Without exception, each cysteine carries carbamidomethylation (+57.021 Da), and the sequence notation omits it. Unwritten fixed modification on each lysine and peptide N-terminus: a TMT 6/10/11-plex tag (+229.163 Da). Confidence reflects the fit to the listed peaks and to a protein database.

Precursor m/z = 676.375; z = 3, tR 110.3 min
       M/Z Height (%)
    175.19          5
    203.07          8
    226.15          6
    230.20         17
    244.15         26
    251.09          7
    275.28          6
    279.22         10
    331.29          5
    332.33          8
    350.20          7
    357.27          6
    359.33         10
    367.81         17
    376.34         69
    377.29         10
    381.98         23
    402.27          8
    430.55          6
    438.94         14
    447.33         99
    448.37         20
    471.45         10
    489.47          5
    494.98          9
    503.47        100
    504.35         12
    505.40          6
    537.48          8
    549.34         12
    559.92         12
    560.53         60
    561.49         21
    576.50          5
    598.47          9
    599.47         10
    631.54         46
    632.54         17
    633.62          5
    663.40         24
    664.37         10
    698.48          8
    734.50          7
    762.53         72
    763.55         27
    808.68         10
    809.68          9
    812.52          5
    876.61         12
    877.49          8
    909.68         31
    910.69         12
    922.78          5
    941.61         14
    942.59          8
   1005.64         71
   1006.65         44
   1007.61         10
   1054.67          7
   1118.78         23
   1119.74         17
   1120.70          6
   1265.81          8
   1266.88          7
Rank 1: TAM(+15.99)NVNEIFMAIAK
Confidence: 85%
Alternative assignments: TSMNVNEIFMAIAK, probability 10%
More than one peptide fits the precursor and some of the fragments.
Modified residues: oxidation on M3
Theoretical neutral mass: 2026.0997 Da
Share of listed intensity explained: 73%
Backbone bonds with an ion: 11 of 13
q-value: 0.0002
Source protein: Ras-related protein Rab-5C (RAB5C, P51148)
Residues whose order the peaks leave open: V5-N6, F9-M10
Ions assigned, assuming the first: b3^2+ = 275.28 | b1 = 331.29 | b4^2+ = 332.33 | y1-NH3 = 359.33 | y1 = 376.34 | y1 isotope = 377.29 | y5^2+ or b5^2+ = 381.98 | b2 = 402.27 | b6^2+ = 438.94 | y2 = 447.33 | y2 isotope = 448.37 | b7^2+ = 503.47 | b3 = 549.34 | b8^2+ = 559.92 | y3 = 560.53 | y3 isotope = 561.49 | y8^2+ = 576.50 | y4 = 631.54 | y4 isotope = 632.54 | b4 = 663.40 | b4 isotope = 664.37 | b5 or y5 = 762.53 | b6 = 876.61 | b6 isotope = 877.49 | y6 = 909.68 | y6 isotope = 910.69 | b7 = 1005.64 | b7 isotope = 1006.65 | b8 = 1118.78 | b8 isotope = 1119.74

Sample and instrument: The sample is from Homo sapiens. Digestion enzyme: trypsin. For these measurements the instrument was Orbitrap Fusion and fragmentation was done by HCD. MS2 resolution: low (0.5 m/z tolerance).